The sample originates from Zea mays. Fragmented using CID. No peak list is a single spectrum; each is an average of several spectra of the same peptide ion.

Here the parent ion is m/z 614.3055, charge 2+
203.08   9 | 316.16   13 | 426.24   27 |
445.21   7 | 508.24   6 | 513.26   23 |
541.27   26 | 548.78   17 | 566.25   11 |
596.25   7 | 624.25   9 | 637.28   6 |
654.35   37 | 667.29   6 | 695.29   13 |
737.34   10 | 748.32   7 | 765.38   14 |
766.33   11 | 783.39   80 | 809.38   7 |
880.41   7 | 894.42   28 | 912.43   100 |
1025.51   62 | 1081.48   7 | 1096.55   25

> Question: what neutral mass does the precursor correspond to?
1226.596 Da [(m/z − 1.00728) × 2].

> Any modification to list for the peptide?
No, there is none to report.

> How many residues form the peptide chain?
11 amino acid residues.

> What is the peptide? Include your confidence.
MALEELDHAAK
Match confidence: 0.99

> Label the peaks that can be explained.
426.24,y4
541.27,y5
654.35,y6
783.39,y7
912.43,y8
1025.51,y9
513.26,y9++
1096.55,y10
548.78,y10++
203.08,b2
316.16,b3
445.21,b4
1081.48,b10
765.38,y7-H2O
894.42,y8-H2O